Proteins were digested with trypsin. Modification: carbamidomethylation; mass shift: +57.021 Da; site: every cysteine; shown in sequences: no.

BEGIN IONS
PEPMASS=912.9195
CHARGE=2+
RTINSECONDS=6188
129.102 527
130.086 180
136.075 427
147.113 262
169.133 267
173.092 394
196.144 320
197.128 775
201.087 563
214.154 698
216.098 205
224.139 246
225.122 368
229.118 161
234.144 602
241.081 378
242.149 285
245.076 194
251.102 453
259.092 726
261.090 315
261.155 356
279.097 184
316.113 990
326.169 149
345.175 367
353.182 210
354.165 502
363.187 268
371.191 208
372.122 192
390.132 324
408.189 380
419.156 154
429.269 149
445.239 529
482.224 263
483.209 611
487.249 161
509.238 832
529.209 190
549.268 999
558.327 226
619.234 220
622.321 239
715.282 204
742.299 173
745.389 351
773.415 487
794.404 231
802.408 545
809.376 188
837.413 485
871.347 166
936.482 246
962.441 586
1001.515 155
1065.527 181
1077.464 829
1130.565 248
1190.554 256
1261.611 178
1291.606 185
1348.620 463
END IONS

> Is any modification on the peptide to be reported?
Yes - oxidation on M13.

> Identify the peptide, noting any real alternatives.
QLEEMEEVSQITM[Oxidation]NK
Certainty: 99%

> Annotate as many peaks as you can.
y1-H2O+ (129.102) | y1-NH3+ (130.086) | y1+ (147.113) | a2+ (214.154) | b2-H2O+ (224.139) | b2-NH3+ (225.122) | b2+ (242.149) | y2+ (261.155) | b3-H2O+ (353.182) | b3-NH3+ (354.165) | b3+ (371.191) | EEM-H2O internal (372.122) | EEM internal (390.132) | y3+ (408.189) | y4-CH4SO+ (445.239) | b4-H2O+ (482.224) | b4-NH3+ (483.209) | y4+ (509.238) | y5-CH4SO+ (558.327) | y5+ (622.321) | b6-H2O+ (742.299) | y7-CH4SO+ (773.415) | y7+ (837.413) | b7-H2O+ (871.347) | y8+ (936.482) | y9+ (1065.527) | y10-CH4SO+ (1130.565) | y11-CH4SO+ (1261.611)
Likely interfering peptide: AEDYGTIDCGPVWESK [z=2] - b2+ (201.087) | y2+ (234.144) | b3+ (316.113) | y3+ (363.187) | y4+ (549.268) | y6+ (745.389) | y7+ (802.408) | y8+ (962.441) | y9+ (1077.464) | y10+ (1190.554) | y12+ (1348.620)